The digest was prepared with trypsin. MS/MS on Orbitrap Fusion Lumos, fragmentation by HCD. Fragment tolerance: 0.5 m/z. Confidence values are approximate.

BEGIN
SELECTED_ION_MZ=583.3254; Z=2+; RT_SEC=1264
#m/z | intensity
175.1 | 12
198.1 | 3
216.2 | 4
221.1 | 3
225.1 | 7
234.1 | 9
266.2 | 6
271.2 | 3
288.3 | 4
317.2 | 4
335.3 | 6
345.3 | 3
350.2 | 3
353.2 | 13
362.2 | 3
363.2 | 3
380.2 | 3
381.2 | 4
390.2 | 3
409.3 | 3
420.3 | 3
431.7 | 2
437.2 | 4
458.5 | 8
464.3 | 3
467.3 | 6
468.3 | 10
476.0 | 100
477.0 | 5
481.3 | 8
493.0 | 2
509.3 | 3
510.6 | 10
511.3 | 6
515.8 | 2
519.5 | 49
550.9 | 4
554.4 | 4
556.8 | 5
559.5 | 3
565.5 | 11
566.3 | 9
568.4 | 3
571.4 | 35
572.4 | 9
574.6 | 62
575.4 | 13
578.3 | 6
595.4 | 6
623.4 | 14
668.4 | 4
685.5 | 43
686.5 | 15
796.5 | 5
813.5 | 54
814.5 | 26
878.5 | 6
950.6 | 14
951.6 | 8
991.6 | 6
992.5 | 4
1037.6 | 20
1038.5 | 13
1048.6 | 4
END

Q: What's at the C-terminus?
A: Arginine, i.e. R.

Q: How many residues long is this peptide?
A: A total of 10 residues.

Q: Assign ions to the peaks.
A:
175.1: y(1)
288.3: y(2)
571.4: y(5)
685.5: y(6)
813.5: y(7)
950.6: y(8)
476.0: y(8)++
1037.6: y(9)
519.5: y(9)++
216.2: b(2)
353.2: b(3)
481.3: b(4)
595.4: b(5)
878.5: b(8)
991.6: b(9)
271.2: y(2)-NH3
554.4: y(5)-NH3
668.4: y(6)-NH3
796.5: y(7)-NH3
198.1: b(2)-H2O
335.3: b(3)-H2O
464.3: b(4)-NH3
578.3: b(5)-NH3
574.6: precursor-H2O++
572.4: y(5) M+1
686.5: y(6) M+1
814.5: y(7) M+1
951.6: y(8) M+1
992.5: b(9) M+1
1038.5: y(9) M+1

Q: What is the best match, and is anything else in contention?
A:
* KSHQNPSVIR: 99%

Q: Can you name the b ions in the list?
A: b2, b3, b4, b5, b8 and b9.

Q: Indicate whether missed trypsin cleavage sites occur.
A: 1 missed, following K1.